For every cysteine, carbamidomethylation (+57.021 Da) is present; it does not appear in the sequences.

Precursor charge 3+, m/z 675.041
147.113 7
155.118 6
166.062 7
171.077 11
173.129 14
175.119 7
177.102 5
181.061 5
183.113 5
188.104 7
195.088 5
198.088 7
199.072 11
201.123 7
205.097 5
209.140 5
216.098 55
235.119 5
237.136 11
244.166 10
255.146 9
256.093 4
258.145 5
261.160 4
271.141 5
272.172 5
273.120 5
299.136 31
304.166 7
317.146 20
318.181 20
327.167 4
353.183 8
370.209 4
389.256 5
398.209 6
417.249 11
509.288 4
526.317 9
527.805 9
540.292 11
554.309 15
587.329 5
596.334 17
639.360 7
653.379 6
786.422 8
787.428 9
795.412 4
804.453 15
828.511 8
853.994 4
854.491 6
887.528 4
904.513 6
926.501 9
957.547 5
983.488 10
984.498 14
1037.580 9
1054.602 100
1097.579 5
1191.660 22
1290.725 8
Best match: TNTVGFIVHPEANRVQIK, probability 0.99
Monoisotopic mass: 2022.1011 Da
Source protein: Large ribosomal subunit protein uL23 (rplW, A0A0K2G9I7)
Position in protein: 25-42
Taxon: Nitrospira moscoviensis
Measured neutral mass: 2022.101 Da
Order taken from the database: T1-N2, G5-I7, A12-R14, V15-I17
Peak labels: 147.113 y1 | 173.129 TV-CO internal | 177.102 GF-CO internal | 183.113 TV-H2O internal | 188.104 a2 | 198.088 b2-H2O | 199.072 b2-NH3 | 201.123 TV internal | 205.097 GF internal | 209.140 VH-CO internal | 216.098 b2 | 235.119 HP internal | 237.136 VH internal | 244.166 y4^2 | 258.145 TVG internal | 261.160 FI internal | 299.136 b3-H2O | 304.166 VGF internal | 317.146 b3 | 318.181 GFI internal | 398.209 b4-H2O | 417.249 VGFI internal | 527.805 y9^2 | 587.329 y10-H2O^2 | 596.334 y10^2 | 804.453 y14^2 | 828.511 y7 | 853.994 y15^2 | 854.491 y15^2 13C | 904.513 y16^2 | 957.547 y8 | 1037.580 y9-NH3 | 1054.602 y9 | 1191.660 y10 | 1290.725 y11

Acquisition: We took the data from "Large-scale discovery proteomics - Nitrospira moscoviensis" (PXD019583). Species sampled: Nitrospira moscoviensis. Experimental condition: strain: M-1; genome: NZ_CP011801.1; material: cells; medium: NOB mineral salts medium with nitrite; setting: membrane bioreactor, steady state; extract: membrane protein fraction (DDM solubilised). Digestion protease: trypsin. The mass spectrometer was Q Exactive.